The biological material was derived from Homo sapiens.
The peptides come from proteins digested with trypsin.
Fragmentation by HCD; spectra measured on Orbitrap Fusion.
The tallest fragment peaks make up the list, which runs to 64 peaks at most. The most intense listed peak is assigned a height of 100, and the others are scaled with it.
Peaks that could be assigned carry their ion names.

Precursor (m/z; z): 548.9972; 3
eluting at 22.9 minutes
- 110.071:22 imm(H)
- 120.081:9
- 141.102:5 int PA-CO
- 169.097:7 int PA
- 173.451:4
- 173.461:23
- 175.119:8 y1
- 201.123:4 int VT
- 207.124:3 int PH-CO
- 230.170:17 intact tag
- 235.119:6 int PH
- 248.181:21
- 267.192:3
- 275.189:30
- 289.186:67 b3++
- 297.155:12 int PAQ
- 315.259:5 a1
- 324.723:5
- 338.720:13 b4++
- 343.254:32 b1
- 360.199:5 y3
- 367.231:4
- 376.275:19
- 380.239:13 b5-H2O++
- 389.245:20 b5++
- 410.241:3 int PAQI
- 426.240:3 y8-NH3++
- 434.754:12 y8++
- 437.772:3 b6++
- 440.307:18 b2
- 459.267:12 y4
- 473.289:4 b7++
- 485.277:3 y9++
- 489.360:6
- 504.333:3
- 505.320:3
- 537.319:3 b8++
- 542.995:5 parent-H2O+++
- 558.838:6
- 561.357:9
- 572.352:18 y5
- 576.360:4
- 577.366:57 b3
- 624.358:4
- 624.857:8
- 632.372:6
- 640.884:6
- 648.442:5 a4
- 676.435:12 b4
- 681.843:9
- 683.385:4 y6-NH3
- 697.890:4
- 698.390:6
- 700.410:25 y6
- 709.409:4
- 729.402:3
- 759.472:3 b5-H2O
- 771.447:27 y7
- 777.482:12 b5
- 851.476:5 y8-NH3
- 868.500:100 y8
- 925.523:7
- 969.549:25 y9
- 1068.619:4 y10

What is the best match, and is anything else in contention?
1. (+229.16)-LPHVTPAQIVNAR - 99%

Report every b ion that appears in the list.
b1, b2, b3, b4, b5, b6, b7 and b8.

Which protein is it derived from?
Radial spoke head protein 6 homolog A (RSPH6A, Q9H0K4), residues 441 to 453.

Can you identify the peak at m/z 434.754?
m/z 434.754 is y8++: the last 8 residues (PAQIVNAR), charge 2+.

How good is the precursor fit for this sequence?
The mass error is +1.4 ppm, as the calculated m/z is 548.9964.